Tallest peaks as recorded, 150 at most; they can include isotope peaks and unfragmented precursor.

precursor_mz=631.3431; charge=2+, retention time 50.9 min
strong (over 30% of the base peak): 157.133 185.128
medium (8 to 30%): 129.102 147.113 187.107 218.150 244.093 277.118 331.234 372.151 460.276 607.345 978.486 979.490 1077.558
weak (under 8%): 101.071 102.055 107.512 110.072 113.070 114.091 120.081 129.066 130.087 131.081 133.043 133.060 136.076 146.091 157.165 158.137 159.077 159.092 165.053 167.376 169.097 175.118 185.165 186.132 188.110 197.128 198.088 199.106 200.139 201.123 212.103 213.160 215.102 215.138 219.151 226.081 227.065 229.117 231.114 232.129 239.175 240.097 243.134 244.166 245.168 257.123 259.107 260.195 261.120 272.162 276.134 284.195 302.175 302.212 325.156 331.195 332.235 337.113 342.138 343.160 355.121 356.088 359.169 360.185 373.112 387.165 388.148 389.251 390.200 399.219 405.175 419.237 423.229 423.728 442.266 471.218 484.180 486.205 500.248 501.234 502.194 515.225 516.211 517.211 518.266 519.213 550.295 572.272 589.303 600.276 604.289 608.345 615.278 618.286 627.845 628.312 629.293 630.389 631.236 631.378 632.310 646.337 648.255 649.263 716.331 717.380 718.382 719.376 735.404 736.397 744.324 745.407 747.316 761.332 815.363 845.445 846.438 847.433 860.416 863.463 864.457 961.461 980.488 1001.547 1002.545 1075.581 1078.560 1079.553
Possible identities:
#1 AIVDQQFELAK (prob. 0.99)
Chemical formula: C57H92N14O18 | Precursor mass error: +0.2 ppm | Matched intensity: 75% | Cleavages seen: 9 of 10 | Protein match: fructose-bisphosphate aldolase (Fba4, B7FRC1) | Observed mass: 1260.672 Da
Fragment assignments: y_1 at 147.113; y_2 at 218.150; y_3 at 331.234; y_4 at 460.276; y_5 at 607.345; y_6 at 735.404; y_7 at 863.463; y_8 at 978.486; y_9 at 1077.558; b_2 at 185.128; b_3 at 284.195; b_4 at 399.219; y_1-H2O at 129.102; y_1-NH3 at 130.087; y_2-H2O at 200.139; y_2-NH3 at 201.123; y_4-H2O at 442.266; y_6-NH3 at 718.382; y_7-H2O at 845.445; y_7-NH3 at 846.438; y_7-H2O 2+ at 423.229; y_8-NH3 at 961.461; a_2 at 157.133; int. IV-CO at 185.165; int. VD-CO at 187.107; int. IV at 213.160; int. VD at 215.102; int. EL-CO at 215.138; int. EL at 243.134; int. DQ at 244.093; int. QQ at 257.123; int. FE-H2O at 259.107; int. QF at 276.134; int. FE at 277.118; int. VDQ at 343.160; int. DQQ at 372.151; int. QFE-H2O at 387.165; int. FEL at 390.200; int. QFE at 405.175; int. VDQQ at 471.218; immonium Q at 101.071; immonium E at 102.055; immonium F at 120.081; a_2 13C at 158.137; b_2 13C at 186.132; int. VD-CO 13C at 188.110; y_2 13C at 219.151; y_3 13C at 332.235; y_7-H2O 2+ 13C at 423.728; y_5 13C at 608.345; y_8 13C at 979.490; y_8 13C2 at 980.488; y_9 13C at 1078.560

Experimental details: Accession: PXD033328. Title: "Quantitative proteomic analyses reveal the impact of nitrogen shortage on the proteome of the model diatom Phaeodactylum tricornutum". Biological source: Phaeodactylum tricornutum. 20 µg protein stacked in NuPAGE gel, in-gel trypsin digestion, tip-based strong cation exchange into 4 fractions, C18 desalting; nanoLC (Reprosil C18, 140 min gradient) on Q Exactive HF, data-dependent MS/MS. Recorded for this sample: strain: Pt1 CCMP2561; material: cells; time: 7 days. Proteolysis was carried out with trypsin. Instrument: Q Exactive HF, HCD.